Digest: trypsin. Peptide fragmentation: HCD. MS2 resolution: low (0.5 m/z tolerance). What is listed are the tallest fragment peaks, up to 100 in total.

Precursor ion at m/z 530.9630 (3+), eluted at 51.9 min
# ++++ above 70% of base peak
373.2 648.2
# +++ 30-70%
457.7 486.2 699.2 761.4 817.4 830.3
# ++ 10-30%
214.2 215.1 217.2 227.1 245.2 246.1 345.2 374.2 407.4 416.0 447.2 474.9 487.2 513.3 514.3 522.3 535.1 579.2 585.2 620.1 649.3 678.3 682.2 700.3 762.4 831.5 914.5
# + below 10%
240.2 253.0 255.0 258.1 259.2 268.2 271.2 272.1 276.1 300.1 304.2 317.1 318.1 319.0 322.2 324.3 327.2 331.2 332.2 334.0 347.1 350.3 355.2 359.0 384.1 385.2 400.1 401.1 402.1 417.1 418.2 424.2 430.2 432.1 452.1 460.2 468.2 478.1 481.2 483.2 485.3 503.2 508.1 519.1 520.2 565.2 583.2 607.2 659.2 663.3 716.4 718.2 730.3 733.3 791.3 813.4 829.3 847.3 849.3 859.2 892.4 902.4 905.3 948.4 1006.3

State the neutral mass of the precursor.
It is 1589.867 Da, since (m/z − 1.00728) × 3 gives that value.

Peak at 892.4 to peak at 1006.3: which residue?
The separation is 113.9, consistent with asparagine (N) at residue mass 114.0.

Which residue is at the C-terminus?
Lysine [K].

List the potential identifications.
KWYGLIMNVLPEK - 0.99

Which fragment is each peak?
268.2: b4++ | 276.1: y2 | 350.3: y6++ | 373.2: y3 | 374.2: y3 M+1 | 447.2: b7++ | 460.2: b3-H2O | 468.2: y4-H2O | 478.1: b3 | 486.2: y4 | 487.2: y4 M+1 | 535.1: b4 | 585.2: y5 | 648.2: b5 | 649.3: b5 M+1 | 699.2: y6 | 700.3: y6 M+1 | 761.4: b6 | 762.4: b6 M+1 | 813.4: y7-NH3 | 830.3: y7 | 892.4: b7 | 1006.3: b8

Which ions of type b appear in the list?
b3, b4, b5, b6, b7 and b8.

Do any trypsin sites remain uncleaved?
1: after K1.